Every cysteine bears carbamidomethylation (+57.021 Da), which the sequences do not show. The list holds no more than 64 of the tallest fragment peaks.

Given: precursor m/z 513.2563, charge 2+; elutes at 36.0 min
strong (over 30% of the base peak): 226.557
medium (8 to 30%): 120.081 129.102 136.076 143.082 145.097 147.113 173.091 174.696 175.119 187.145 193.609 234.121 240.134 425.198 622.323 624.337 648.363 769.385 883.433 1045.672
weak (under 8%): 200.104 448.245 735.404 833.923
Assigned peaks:
y1 147.113
y5 622.323
y6 769.385
y7 883.433
b2 143.082
y1-H2O 129.102
immonium F 120.081
Plausible peptides:
* AANFFQAEK (prob. 99%)
PTMs: none; Calculated monoisotopic mass: 1024.4978 Da; Mass error: +0.2 ppm; Share of listed intensity explained: 32%; Cleavages seen: 4 of 8; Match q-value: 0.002; From protein: Zn(2)-C6 fungal-type domain-containing protein (FOMPIDRAFT_1030155, S8ECK2); Measured neutral mass: 1024.498 Da; Stretches of unproven order: F5-E8

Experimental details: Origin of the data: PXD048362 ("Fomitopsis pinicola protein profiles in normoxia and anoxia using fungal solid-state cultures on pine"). Species: Fomitopsis pinicola. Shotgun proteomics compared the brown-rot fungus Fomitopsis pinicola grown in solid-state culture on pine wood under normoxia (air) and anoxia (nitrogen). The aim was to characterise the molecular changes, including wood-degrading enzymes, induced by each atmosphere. Cleaved with trypsin. Spectra were acquired on Orbitrap Exploris 480.